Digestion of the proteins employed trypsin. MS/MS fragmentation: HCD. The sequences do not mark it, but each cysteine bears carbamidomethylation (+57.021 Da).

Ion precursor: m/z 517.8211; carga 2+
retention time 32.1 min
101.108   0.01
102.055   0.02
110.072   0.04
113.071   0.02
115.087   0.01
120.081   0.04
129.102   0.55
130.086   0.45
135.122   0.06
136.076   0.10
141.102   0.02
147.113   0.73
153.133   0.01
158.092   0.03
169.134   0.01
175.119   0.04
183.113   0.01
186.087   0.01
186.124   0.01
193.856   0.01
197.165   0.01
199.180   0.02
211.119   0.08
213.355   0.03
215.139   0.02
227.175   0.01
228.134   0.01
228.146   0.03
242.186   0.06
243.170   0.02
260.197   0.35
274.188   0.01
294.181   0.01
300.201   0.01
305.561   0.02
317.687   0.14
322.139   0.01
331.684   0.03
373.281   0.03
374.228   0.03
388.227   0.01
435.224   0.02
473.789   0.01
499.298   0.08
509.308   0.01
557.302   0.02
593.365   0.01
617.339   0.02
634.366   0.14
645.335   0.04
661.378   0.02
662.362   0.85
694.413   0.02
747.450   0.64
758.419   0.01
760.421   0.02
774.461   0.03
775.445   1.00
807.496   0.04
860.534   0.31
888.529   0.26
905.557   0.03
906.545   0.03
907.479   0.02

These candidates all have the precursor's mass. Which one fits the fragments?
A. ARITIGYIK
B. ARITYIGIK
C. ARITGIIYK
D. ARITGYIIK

D

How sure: 0.99
Peak annotations:
  775.45 b7
  662.36 b6
  147.11 y1
  747.45 a7
  129.10 y1-H2O
  130.09 y1-NH3
  260.20 y2
  860.53 a8
  888.53 b8
  634.37 a6
  136.08 immonium Y
  211.12 b2-NH3
  499.30 b5
  242.19 y2-H2O
  807.50 y7
  645.34 b6-NH3
  331.68 b6++
  228.15 b2
  373.28 y3
  199.18 int(II-CO)
  435.22 int(ITGY)
  694.41 y6
  243.17 y2-NH3
  215.14 int(IT)
  593.37 y5
  758.42 b7-NH3
  227.18 int(II)
  322.14 int(TGY)
  473.79 y8-NH3++
  101.11 immonium K
  509.31 prec-NH3++
  388.23 b7++